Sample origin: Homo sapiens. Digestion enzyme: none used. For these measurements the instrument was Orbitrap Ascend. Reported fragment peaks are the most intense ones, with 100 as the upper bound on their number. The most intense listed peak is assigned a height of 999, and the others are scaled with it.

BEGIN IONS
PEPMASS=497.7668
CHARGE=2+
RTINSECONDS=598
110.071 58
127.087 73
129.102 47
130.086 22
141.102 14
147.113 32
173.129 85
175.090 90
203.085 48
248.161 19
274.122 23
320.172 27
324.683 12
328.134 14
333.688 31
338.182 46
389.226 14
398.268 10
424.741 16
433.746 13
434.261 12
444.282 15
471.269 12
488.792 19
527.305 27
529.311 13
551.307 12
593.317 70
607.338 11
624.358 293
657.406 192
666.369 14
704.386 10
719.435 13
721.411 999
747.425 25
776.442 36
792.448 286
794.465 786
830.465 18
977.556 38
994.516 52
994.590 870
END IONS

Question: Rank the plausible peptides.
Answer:
1. AMAPPSHRK: 99%

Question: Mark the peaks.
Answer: y1 at 147.11, y4 at 527.31, y5 at 624.36, y6 at 721.41, y7 at 792.45, b2 at 203.09, b3 at 274.12, y1-H2O at 129.10, y1-NH3 at 130.09, y5-NH3 at 607.34, y6-NH3 at 704.39, a2 at 175.09, imm(H) at 110.07
Probable second peptide in the scan: SIHGRPVTK (2+, m/z 497.79): y2 at 248.16, b3 at 338.18, y4 at 444.28, b5 at 551.31, y6 at 657.41, b7 at 747.43, y7 at 794.47